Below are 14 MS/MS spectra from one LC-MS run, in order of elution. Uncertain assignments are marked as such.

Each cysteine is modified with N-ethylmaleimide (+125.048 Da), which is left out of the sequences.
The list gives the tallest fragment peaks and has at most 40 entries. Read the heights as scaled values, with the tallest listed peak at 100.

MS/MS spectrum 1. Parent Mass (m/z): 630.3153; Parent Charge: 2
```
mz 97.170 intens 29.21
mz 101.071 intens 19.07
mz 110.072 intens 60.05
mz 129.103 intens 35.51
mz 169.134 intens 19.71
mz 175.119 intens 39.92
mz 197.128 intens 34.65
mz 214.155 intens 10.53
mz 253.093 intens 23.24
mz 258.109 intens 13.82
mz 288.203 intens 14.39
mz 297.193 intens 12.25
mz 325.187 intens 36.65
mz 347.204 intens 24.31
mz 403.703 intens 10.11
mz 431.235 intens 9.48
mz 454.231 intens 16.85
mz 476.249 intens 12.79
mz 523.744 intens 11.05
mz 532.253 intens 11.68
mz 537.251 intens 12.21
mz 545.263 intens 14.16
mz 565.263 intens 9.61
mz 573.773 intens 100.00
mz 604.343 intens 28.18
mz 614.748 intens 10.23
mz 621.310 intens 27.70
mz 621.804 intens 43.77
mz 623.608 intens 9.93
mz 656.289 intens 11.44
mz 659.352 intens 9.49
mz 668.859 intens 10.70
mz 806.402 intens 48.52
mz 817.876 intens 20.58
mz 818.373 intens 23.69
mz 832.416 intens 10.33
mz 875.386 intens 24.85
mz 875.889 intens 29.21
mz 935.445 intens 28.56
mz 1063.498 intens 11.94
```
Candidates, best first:
#1 (+26)-LGQESDKEATR | 0.65
Peak annotations:
ion	m/z
y7	806.402
precursor-NH3 2+	621.804
y1	175.119
b3	325.187
b2	197.128
y8	935.445
y5	604.343
precursor-H2O 2+	621.310
y3	347.204
a2	169.134
Imm-Q	101.071
b4	454.231
int. QE	258.109
y4	476.249
a3	297.193
y9	1063.498
y9 2+	532.253
b6	656.289
y9-NH3 2+	523.744
y7 2+	403.703

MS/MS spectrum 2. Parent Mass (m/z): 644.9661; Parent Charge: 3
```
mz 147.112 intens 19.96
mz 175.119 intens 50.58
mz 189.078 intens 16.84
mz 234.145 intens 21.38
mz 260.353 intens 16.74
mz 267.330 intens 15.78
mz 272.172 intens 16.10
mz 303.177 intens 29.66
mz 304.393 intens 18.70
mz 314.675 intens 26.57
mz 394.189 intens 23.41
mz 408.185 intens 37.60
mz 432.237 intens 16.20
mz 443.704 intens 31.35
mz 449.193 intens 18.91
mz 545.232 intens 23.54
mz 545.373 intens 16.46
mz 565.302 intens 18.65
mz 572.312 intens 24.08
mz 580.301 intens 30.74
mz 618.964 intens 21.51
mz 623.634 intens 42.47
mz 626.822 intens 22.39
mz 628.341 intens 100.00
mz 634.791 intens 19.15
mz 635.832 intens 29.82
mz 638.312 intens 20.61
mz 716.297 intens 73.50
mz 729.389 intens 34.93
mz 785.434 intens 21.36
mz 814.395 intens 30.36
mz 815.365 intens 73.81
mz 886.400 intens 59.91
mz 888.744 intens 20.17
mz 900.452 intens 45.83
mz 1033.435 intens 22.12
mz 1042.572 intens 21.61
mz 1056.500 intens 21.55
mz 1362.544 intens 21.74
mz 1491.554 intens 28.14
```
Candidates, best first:
#1 RGESN(deam)GNVAM(ox)GNTPEQVR | 0.85
Peak annotations:
ion	m/z
y5	628.341
b8	815.365
b7	716.297
b9	886.400
y1	175.119
y8	900.452
precursor-CH4SO 3+	623.634
b8 2+	408.185
y6	729.389
b9 2+	443.704
y5 2+	314.675
b5	545.232
b10	1033.435

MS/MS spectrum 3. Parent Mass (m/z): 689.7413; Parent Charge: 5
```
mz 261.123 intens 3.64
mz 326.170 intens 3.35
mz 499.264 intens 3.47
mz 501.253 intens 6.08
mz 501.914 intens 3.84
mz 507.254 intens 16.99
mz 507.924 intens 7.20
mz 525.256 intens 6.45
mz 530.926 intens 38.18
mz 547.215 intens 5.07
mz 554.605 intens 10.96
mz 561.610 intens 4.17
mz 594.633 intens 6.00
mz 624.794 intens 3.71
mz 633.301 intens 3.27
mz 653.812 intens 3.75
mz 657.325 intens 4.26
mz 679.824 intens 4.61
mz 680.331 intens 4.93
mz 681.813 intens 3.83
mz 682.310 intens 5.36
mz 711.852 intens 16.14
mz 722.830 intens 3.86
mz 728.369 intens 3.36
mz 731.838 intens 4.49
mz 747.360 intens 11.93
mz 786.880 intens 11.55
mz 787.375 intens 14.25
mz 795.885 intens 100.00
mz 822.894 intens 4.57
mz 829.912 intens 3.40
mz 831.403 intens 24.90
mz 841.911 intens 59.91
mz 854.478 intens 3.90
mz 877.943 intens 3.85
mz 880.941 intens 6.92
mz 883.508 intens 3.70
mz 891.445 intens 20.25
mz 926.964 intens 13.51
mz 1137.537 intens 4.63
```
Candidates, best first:
#1 AGGENNQEKPKPTAPYVAPIDQSANHTQHTNK selected as M+2 | 0.90
Peak annotations:
ion	m/z
y14 2+	795.885
b16 2+	841.911
y14 3+	530.926
y15 2+	831.403
b17 2+	891.445
b15 3+	507.254
b14 2+	711.852
y14-NH3 2+	787.375
b18 2+	926.964
y13 2+	747.360
y14-H2O 2+	786.880
y15 3+	554.605
y16 2+	880.941
b17 3+	594.633
y12-NH3 2+	682.310
y10	1137.537
y15-NH3 2+	822.894
b16 3+	561.610
y12-H2O 2+	681.813
y11-NH3 2+	624.794
int. PY	261.123
y4	499.264
y6	728.369
int. PID	326.170
y11 2+	633.301

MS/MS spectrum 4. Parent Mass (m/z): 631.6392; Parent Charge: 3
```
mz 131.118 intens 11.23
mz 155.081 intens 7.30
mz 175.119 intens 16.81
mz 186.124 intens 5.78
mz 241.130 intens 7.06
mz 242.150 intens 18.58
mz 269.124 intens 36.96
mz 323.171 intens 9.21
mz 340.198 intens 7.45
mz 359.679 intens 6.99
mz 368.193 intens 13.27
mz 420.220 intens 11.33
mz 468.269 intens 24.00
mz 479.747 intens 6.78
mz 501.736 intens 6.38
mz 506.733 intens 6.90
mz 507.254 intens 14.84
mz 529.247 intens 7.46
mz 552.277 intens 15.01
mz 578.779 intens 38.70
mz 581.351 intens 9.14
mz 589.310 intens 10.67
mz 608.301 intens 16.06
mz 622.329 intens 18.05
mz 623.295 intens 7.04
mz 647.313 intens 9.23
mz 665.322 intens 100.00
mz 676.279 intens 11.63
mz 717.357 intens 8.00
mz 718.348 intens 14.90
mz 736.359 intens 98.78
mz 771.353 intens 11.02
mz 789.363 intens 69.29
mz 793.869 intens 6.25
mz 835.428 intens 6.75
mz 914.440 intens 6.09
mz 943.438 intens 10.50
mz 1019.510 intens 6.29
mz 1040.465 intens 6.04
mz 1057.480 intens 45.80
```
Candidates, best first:
#1 KTDDSELPGNVAGTSSSAR selected as M+1 | 0.99
Peak annotations:
ion	m/z
y7	665.322
y8	736.359
b7	789.363
b10	1057.480
b11 2+	578.779
int. PGN	269.124
y1	175.119
y6	608.301
y12 2+	552.277
y8-H2O	718.348
y5	507.254
int. PGNV	368.193
b6	676.279
y4	420.220
b7-H2O	771.353
b9	943.438
y7-H2O	647.313
b10 2+	529.247
int. PG	155.081
y8-H2O 2+	359.679
y9	835.428

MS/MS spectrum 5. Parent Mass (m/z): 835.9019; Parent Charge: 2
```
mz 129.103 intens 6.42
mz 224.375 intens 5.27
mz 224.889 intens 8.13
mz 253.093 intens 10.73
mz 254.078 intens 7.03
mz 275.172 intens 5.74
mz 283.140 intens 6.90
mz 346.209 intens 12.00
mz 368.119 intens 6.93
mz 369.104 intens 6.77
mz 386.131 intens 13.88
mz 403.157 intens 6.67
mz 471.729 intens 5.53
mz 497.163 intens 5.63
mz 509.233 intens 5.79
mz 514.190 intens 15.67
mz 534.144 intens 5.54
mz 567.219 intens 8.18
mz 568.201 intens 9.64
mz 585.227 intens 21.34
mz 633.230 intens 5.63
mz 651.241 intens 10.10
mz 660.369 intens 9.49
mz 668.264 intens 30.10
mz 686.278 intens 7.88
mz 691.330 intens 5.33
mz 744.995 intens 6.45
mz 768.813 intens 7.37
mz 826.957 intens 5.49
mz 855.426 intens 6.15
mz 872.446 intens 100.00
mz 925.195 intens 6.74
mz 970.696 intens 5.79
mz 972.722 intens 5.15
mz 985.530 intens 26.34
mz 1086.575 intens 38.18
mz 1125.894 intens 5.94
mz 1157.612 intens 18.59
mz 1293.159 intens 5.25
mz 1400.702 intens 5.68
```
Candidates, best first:
#1 (ac)-NNDQATLPDNTVAQK | 0.50
Peak annotations:
ion	m/z
y8	872.446
y10	1086.575
b6-H2O	668.264
y9	985.530
b5	585.227
y11	1157.612
b4	514.190
b3	386.131
y3	346.209
b2-H2O	253.093
b5-NH3	568.201
y6	660.369
b5-H2O	567.219
b6	686.278
b2-NH3	254.078
b3-H2O	368.119
b3-NH3	369.104
y1-H2O	129.103
y8-NH3	855.426
y2	275.172
y13	1400.702
b4-NH3	497.163

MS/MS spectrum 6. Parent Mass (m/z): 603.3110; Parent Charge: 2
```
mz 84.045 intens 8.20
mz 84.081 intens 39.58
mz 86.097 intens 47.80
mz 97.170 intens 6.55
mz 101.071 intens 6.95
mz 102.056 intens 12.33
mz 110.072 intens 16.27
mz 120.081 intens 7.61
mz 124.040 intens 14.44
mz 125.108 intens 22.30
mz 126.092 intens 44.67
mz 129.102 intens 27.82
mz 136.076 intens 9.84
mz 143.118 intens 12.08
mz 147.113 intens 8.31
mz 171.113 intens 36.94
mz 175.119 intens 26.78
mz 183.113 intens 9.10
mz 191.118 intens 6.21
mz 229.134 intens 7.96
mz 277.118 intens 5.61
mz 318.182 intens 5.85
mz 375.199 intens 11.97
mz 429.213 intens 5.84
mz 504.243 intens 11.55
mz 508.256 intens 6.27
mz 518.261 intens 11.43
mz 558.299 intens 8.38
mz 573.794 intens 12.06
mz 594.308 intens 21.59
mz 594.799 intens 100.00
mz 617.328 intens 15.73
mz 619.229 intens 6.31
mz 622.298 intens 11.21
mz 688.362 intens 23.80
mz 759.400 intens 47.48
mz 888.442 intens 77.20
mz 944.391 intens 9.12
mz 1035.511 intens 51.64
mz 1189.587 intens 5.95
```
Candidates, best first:
#1 (ac)-KFEAALEAER | 0.90
Peak annotations:
ion	m/z
precursor-NH3 2+	594.799
y8	888.442
y9	1035.511
Imm-L/I	86.097
y7	759.400
Imm-K-NH3	84.081
b1	171.113
y1	175.119
y6	688.362
precursor-H2O 2+	594.308
y5	617.328
Imm-E	102.056
a1	143.118
y3	375.199
y4	504.243
b4	518.261
Imm-E-H2O	84.045
Imm-F	120.081
b2	318.182
b3-H2O	429.213
int. FE	277.118

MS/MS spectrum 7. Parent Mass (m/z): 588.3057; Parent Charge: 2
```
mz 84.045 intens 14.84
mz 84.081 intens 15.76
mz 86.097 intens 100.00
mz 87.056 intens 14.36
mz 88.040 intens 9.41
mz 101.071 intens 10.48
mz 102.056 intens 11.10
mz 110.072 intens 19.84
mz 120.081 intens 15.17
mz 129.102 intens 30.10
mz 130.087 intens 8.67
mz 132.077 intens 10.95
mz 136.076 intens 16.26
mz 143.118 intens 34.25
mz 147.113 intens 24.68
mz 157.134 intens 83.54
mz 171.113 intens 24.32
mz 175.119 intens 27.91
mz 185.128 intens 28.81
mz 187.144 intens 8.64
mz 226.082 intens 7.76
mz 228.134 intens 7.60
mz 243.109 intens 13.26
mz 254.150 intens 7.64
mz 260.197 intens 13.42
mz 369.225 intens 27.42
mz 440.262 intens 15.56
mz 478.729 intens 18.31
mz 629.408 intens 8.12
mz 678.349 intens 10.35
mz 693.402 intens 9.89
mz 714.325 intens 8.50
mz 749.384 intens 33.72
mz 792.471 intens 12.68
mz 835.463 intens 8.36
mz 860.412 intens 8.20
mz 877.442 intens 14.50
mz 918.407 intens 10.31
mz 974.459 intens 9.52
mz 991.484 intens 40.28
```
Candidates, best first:
#1 ALNQAW(diox)AELK | 0.85
Peak annotations:
ion	m/z
Imm-L/I	86.097
a2	157.134
y8	991.484
y6	749.384
y1-H2O	129.102
b2	185.128
y1	147.113
Imm-K-NH3	84.081
Imm-E-H2O	84.045
y7	877.442
Imm-N	87.056
y2	260.197
int. NQ	243.109
Imm-E	102.056
Imm-Q	101.071
y5	678.349
y8-NH3	974.459
y1-NH3	130.087
y7-NH3	860.412
int. LN	228.134

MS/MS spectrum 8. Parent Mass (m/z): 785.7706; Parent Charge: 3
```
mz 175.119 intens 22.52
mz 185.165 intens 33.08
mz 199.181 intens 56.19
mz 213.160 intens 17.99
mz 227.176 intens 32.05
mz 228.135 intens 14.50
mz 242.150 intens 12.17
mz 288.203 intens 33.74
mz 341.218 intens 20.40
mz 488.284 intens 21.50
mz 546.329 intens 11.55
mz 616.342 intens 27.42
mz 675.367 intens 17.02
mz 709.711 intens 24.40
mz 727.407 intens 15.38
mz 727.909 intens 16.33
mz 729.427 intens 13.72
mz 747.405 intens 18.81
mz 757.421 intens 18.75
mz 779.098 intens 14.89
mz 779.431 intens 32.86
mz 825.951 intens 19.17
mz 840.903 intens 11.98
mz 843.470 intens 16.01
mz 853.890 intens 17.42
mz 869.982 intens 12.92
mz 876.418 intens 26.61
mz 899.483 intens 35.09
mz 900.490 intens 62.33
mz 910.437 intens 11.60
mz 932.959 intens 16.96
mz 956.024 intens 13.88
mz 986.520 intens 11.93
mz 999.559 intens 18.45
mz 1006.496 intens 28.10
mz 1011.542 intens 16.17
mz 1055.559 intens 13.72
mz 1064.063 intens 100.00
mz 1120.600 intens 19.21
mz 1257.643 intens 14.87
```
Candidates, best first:
#1 ILSELFHKKEEVGNLQAEIR selected as M+2 | 0.99
Peak annotations:
ion	m/z
y18 2+	1064.063
y8	900.490
a2	199.181
y15 2+	899.483
y2	288.203
precursor-NH3 3+	779.431
b2	227.176
y5	616.342
y18 3+	709.711
y1	175.119
y4	488.284
y19 2+	1120.600
y14 2+	825.951
b13-NH3 2+	747.405
y13 2+	757.421
y9	999.559
b12 2+ isotope	727.909
y17-H2O 2+	1011.542
y7	843.470
b12 2+	727.407
precursor-H2O 3+	779.098
y11	1257.643
int. NL	228.135
y16 2+	956.024
y6	729.427
y18-NH3 2+	1055.559
int. LQ	242.150

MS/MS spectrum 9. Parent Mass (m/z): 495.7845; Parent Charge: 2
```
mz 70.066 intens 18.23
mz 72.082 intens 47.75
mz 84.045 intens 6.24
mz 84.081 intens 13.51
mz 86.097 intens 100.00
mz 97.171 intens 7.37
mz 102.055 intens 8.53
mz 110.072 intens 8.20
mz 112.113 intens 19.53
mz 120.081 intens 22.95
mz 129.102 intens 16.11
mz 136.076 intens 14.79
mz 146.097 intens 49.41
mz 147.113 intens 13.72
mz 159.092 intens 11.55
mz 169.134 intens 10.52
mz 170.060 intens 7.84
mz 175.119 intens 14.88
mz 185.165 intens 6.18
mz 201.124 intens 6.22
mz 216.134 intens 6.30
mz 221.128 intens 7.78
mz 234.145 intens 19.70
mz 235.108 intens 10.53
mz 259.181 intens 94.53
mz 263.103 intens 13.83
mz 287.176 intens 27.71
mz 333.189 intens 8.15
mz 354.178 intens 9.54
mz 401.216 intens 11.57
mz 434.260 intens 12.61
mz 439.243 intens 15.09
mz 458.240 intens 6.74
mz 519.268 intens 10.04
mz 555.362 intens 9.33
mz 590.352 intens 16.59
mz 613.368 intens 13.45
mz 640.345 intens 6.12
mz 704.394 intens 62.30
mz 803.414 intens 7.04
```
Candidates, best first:
#1 (+26)-IFNGVTVSK | 0.80
Peak annotations:
ion	m/z
Imm-L/I	86.097
a2	259.181
y7	704.394
Imm-V	72.082
b2	287.176
Imm-F	120.081
y2	234.145
a1	112.113
y6	590.352
y1-H2O	129.102
y1	147.113
Imm-K-NH3	84.081
y4	434.260
b3	401.216
b4	458.240
y2-H2O	216.134
int. VT	201.124
b6-H2O	640.345

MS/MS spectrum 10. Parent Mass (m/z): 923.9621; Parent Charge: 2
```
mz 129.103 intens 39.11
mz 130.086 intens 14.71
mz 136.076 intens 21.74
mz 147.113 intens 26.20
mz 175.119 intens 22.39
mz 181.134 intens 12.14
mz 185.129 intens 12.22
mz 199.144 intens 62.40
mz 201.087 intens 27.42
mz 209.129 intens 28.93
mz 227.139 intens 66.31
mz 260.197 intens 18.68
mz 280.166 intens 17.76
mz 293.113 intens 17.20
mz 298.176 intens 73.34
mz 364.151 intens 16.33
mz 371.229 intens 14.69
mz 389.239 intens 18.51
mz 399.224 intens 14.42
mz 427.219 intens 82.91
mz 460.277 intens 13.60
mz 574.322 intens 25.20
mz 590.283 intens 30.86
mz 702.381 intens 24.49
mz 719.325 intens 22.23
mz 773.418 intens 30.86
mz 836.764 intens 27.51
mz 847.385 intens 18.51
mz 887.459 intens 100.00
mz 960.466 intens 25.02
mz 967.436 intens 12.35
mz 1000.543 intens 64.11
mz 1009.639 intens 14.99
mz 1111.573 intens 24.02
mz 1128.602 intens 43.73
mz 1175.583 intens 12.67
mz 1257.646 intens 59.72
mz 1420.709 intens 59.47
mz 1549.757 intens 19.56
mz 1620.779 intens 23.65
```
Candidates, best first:
#1 (ac)-ALAEYEQLNAQNAELK | 0.80
Peak annotations:
ion	m/z
y8	887.459
b4	427.219
b3	298.176
b2	227.139
y9	1000.543
a2	199.144
y11	1257.646
y12	1420.709
y10	1128.602
y1-H2O	129.103
b5	590.283
y7	773.418
b2-H2O	209.129
int. AE	201.087
y1	147.113
y5	574.322
b8	960.466
y6	702.381
y10-NH3	1111.573
y14	1620.779
b6	719.325
Imm-Y	136.076
y13	1549.757
y2	260.197
y3	389.239
b7	847.385
b3-H2O	280.166
int. EY	293.113
int. AEY	364.151
y1-NH3	130.086
y3-H2O	371.229
a4	399.224
y4	460.277
int. LA	185.129

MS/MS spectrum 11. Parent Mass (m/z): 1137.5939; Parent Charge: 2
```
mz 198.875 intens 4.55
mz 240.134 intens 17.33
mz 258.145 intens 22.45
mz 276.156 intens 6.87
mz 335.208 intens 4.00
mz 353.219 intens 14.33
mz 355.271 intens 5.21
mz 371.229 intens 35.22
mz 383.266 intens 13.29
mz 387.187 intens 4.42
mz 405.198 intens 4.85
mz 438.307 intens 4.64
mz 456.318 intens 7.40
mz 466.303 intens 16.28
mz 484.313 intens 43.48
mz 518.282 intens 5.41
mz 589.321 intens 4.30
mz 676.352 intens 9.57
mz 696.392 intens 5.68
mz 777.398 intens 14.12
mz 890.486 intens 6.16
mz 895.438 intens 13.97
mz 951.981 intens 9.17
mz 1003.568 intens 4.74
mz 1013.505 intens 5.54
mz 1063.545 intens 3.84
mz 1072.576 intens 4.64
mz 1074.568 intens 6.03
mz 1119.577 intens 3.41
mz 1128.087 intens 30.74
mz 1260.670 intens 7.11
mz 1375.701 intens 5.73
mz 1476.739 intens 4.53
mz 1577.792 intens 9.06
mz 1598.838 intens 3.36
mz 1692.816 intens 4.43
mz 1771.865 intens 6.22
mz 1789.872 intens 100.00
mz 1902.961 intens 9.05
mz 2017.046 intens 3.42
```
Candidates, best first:
#1 EKLLPDTTDEQLLTSALEEK selected as M+1 | 0.99
Peak annotations:
ion	m/z
y16	1789.872
b4	484.313
b3	371.229
precursor-H2O 2+	1128.087
b2	258.145
b2-H2O	240.134
b4-H2O	466.303
b3-H2O	353.219
y7	777.398
y16 2+	895.438
y6	676.352
y17 2+	951.981
y14	1577.792
y17	1902.961
a4	456.318
y11	1260.670
y2	276.156
y16-H2O	1771.865
y8	890.486
y12	1375.701
b6	696.392
y4	518.282
int. KLL	355.271
y3	405.198
y9	1003.568
y19 2+	1072.576
y13	1476.739
y15	1692.816
y3-H2O	387.187
y5	589.321

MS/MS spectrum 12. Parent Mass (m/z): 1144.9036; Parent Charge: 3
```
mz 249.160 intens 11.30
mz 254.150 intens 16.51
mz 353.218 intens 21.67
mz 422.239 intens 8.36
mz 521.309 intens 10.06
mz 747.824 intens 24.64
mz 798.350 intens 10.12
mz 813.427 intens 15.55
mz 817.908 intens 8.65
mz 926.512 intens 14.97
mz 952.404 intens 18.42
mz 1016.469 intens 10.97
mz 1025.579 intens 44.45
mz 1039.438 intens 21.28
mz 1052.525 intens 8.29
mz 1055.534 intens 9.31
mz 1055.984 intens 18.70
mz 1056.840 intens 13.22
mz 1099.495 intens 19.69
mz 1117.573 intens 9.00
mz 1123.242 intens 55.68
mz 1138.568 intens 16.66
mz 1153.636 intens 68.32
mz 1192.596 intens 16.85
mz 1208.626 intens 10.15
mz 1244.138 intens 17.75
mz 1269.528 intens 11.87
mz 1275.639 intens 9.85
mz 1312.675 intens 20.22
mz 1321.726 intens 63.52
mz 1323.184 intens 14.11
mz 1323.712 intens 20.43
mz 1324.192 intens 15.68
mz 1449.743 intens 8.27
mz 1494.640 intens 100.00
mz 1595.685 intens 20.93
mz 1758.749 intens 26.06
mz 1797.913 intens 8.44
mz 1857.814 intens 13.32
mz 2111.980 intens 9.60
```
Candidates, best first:
#1 ALGALSHYLVQPAPGVVYTPQTESPTDCYTK selected as M+1 | 0.90
Peak annotations:
ion	m/z
y12	1494.640
b11	1153.636
b13	1321.726
b10	1025.579
y14	1758.749
y12 2+	747.824
int. PGVV	353.218
y8	1039.438
y13	1595.685
y18 2+	1055.984
y7	952.404
precursor-H2O 3+	1138.568
int. PGV	254.150
b8	813.427
b9	926.512
y15	1857.814
y10	1269.528
y13 2+	798.350
int. PAPGVV	521.309
int. PAPGV	422.239

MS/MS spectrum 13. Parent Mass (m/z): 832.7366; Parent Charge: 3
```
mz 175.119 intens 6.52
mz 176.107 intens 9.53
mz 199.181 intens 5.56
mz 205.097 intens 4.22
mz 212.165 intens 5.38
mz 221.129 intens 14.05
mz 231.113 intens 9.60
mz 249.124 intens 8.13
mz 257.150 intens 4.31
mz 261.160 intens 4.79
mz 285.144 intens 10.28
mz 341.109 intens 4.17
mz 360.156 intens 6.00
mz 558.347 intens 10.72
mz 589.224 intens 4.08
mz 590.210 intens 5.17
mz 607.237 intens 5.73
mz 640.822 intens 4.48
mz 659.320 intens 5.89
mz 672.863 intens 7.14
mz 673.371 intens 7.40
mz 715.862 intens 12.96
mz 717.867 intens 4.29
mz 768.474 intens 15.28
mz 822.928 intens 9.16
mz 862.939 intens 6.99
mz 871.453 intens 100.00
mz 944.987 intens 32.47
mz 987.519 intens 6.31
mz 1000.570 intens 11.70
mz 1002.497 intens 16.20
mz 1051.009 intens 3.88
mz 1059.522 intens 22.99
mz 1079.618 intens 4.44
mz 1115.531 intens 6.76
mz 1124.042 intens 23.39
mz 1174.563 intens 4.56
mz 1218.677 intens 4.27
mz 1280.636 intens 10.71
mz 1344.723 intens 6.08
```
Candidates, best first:
#1 FTENDFPTILNGFNPDDIRNR selected as M+1 | 0.99
Peak annotations:
ion	m/z
y15 2+	871.453
y16 2+	944.987
y19 2+	1124.042
y18 2+	1059.522
y17 2+	1002.497
a2	221.129
y12 2+	715.862
y4	558.347
b2-H2O	231.113
y14 2+	822.928
b2	249.124
y5	673.371
y15-NH3 2+	862.939
y19-NH3 2+	1115.531
y1	175.119
b3-H2O	360.156
y11 2+	659.320
b5	607.237
b5-NH3	590.210
y20 2+	1174.563
int. GF	205.097
b5-H2O	589.224
y18-NH3 2+	1051.009

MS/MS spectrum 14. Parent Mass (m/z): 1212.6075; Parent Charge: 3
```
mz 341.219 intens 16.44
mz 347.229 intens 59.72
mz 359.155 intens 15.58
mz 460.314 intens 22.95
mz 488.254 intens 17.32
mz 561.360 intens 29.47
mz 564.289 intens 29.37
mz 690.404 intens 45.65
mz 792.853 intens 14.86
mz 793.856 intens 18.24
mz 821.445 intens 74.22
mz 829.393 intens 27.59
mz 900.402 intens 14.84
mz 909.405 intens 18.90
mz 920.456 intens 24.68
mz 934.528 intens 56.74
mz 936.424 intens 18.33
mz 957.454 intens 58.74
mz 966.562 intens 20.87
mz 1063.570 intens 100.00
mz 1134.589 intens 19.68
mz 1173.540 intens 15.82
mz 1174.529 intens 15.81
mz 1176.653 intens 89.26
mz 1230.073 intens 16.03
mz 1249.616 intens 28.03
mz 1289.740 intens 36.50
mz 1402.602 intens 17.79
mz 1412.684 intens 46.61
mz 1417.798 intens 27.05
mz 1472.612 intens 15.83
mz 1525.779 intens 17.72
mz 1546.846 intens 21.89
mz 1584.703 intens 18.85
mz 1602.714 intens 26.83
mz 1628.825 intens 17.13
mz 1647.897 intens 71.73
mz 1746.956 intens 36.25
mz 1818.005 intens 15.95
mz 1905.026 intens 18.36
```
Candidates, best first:
#1 VLQM(ox)CLQSENDSIQSAVTEQLLEIMETILSK selected as M+1 | 0.99
Peak annotations:
ion	m/z
y9	1063.570
y10	1176.653
y7	821.445
y14	1647.897
y3	347.229
b7	957.454
y8	934.528
y6	690.404
y11	1289.740
y15	1746.956
y5	561.360
b6	829.393
y12	1417.798
b13	1602.714
y4	460.314
y13	1546.846
b13-H2O	1584.703
y17	1905.026
b11	1402.602
b4	488.254
b3	341.219
y16	1818.005
b12-NH3	1472.612
int. TEQ	359.155

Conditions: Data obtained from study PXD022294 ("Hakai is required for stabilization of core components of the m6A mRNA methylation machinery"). The sample comes from Drosophila melanogaster. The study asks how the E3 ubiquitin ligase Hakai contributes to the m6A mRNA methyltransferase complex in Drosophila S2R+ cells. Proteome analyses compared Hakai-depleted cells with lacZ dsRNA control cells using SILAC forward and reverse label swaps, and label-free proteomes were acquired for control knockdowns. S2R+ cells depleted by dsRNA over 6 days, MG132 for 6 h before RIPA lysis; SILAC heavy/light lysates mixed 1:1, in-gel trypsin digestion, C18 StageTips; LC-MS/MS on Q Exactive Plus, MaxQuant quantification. Experimental condition: strain: S2R+; material: cells; genotype: control knockdown (lacZ dsRNA). enzyme=trypsin. Note that the data were acquired on Q Exactive Plus with HCD fragmentation.